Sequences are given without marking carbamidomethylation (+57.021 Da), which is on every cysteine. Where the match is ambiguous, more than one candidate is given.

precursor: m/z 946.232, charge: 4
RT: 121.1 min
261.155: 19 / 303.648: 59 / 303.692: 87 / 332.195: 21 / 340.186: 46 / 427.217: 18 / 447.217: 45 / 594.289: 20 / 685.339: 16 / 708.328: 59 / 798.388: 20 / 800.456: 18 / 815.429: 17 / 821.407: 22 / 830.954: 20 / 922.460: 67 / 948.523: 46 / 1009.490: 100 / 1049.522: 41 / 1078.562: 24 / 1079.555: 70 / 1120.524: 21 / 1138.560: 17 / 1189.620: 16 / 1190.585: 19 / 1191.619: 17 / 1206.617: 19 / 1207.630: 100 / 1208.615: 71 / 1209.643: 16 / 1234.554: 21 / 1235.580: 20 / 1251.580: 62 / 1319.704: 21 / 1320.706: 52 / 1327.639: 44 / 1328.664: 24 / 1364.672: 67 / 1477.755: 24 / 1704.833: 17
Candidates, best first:
#1 SKLTSSITSGSMFYLTNTSANIILNQSTLNFDANK [high, 90%]
Molecular formula: C164H265N43O57S; Calculated monoisotopic mass: 3780.8880 Da; Bonds covered: 14 of 34; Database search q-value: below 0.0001; From protein: Adhesin (IGS65_004350, A0AAX1K4J4); Stretches of unproven order: S1-S11, M12-F13, Y14-T16, N17-I22, N25-Q26, N34-K35
Identified fragments: [(1009.490, "y_9"), (922.460, "y_8"), (1364.672, "y_12"), (1251.580, "y_11"), (708.328, "y_6"), (447.217, "y_4"), (1327.639, "b_13"), (1049.522, "b_11"), (1477.755, "y_13"), (821.407, "y_7"), (1120.524, "y_10-NH3"), (1234.554, "y_11-NH3"), (332.195, "y_3"), (594.289, "y_5"), (261.155, "y_2"), (800.456, "b_8-H2O"), (1704.833, "b_16")]

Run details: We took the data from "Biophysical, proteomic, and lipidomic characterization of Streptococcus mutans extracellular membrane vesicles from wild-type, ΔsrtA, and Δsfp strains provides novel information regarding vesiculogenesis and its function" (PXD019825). In terms of species, the sample is from Streptococcus mutans serotype C. Conditions of this sample: material: cytoplasmic membrane; medium: Terleckyj defined medium; genotype: wild type. enzyme=trypsin. The instrument in this experiment was Q Exactive HF.